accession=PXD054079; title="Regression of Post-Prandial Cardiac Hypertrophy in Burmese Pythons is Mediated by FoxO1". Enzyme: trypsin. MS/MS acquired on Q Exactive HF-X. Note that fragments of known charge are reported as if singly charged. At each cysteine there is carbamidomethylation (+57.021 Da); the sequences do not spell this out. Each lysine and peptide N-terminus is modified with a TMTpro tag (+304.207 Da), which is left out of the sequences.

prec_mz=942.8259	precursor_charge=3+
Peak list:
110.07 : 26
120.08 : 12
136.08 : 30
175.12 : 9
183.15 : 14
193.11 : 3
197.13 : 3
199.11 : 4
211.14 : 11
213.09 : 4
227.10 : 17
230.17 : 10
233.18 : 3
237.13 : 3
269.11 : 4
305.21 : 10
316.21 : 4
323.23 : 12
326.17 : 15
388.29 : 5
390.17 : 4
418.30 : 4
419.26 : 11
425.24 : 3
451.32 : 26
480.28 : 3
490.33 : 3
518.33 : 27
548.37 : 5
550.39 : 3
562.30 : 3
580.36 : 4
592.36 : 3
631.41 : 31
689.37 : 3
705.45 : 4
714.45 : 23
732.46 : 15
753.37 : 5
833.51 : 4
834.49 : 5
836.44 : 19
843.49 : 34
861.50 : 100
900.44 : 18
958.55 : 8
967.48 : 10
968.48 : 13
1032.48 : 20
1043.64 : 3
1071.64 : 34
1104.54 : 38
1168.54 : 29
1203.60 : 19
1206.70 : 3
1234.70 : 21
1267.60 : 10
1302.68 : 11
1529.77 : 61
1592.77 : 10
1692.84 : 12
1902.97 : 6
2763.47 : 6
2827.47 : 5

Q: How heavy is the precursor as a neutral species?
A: Taking the proton mass 1.00728 off the m/z and then multiplying by 3 gives 2825.456 Da.

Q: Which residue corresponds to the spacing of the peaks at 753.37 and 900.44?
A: A residue mass of 147.07, that of phenylalanine (F), matches the observed gap of 147.07.

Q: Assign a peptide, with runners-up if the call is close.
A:
- NVITEPIYPEVVHMFAVNM(ox)FR (prob. 0.99)

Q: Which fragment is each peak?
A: imm(H) 110.07; imm(F) 120.08; imm(Y) 136.08; y1 175.12; internal PI-28 183.15; internal EP-28 199.11; internal PI 211.14; internal EP 227.10; internal VH 237.13; internal HM 269.11; tag ion 305.21; internal PEV 326.17; internal YPE 390.17; b1 419.26; internal PEVV 425.24; a2 490.33; b2 518.33; internal PEVVH 562.30; b3 631.41; y6-64 689.37; b4-18 714.45; b4 732.46; y6 753.37; a5 833.51; y7-64 836.44; b5-18 843.49; b5 861.50; y7 900.44; b6 958.55; y8-64 967.48; a7 1043.64; b7 1071.64; y9-64 1104.54; y9 1168.54; y10-64 1203.60; a8 1206.70; b8 1234.70; y10 1267.60; y11-64 1302.68; y13 1592.77

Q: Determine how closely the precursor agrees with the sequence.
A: Using the theoretical m/z of 942.8262, one obtains an error of -0.4 ppm.

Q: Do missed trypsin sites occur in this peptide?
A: Missed sites: 0.

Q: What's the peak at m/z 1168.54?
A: m/z 1168.54 is y9: the last 9 residues (HMFAVNMFR), charge 1+.

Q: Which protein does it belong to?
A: Serine/threonine protein phosphatase 2A regulatory subunit (PPP2R5C, A0A9F2R1S6), residues 140 to 160.